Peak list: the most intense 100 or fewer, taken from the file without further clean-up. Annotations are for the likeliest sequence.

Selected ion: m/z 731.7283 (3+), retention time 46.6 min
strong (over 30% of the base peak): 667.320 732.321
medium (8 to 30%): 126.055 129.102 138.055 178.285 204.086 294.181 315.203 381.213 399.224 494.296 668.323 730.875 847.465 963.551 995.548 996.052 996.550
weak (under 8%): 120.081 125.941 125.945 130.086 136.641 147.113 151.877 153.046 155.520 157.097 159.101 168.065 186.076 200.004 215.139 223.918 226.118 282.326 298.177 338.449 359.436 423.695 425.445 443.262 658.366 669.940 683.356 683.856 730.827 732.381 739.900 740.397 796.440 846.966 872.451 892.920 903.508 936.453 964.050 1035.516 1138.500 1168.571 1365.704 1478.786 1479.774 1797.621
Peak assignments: y1 +K 147.113, y3 +PA 315.203, y5 +GA 443.262, y10 936.453, y11 +V 1035.516, y14 +TTK 1365.704, y14 2+ 683.356, y15 +I 1478.786, y15 2+ 739.900, y16 2+ +I 796.440, y17 2+ +T 846.966, y18 2+ +I 903.508, b3 +SPI 298.177, b4 +T 399.224, y1-H2O 129.102, y1-NH3 130.086, y10-CH4SO 872.451, b4-H2O 381.213, b5-H2O 494.296, a2 157.097, ox HexNAc fragment 138.055, ox HexNAc-2H2O 168.065, ox HexNAc-H2O 186.076, ox HexNAc 204.086, Y0 2+ 995.548, internal IT 215.139, internal GAP 226.118, y14 2+ isotope 683.856, y15 2+ isotope 740.397, y17 2+ isotope 847.465, Y0 2+ isotope 996.052, Y0 2+ 2nd isotope 996.550
Likeliest peptide: SPITIITTKVM[+15.9949]TSGTGAPAK and O-linked sugar of composition HexNAc1 (+203.079 Da), position not fixed by the fragments (high, 90%)

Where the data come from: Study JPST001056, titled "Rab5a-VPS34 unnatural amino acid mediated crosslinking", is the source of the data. The biological source of the sample is Homo sapiens. The study maps where GTP-bound Rab5a binds the human VPS34 lipid kinase complex II, using a Rab5a mutant carrying the crosslinking unnatural amino acid BrCO6K at position 84. Purified VPS34 alone or complex II was incubated with Rab5a-GTP-BrCO6K. The crosslinked gel band near 126 kDa from each reaction was analysed by LC-MS/MS to identify crosslinked residues. Recombinant Rab5a(Q79L, S84BrCO6K)-GTP incubated with VPS34 or complex II; crosslinked product excised from SDS-PAGE gel (~126 kDa), in-gel digested; LC-MS/MS on Orbitrap Fusion Lumos for crosslink identification. The sample: material: SDS-PAGE gel band of crosslinked product (~126 kDa); treatment: crosslinking with Rab5a(Q79L)-GTP carrying BrCO6K at position 84; crosslinking partner: VPS34 complex II. Proteolysis: trypsin. Spectra from Orbitrap Fusion Lumos.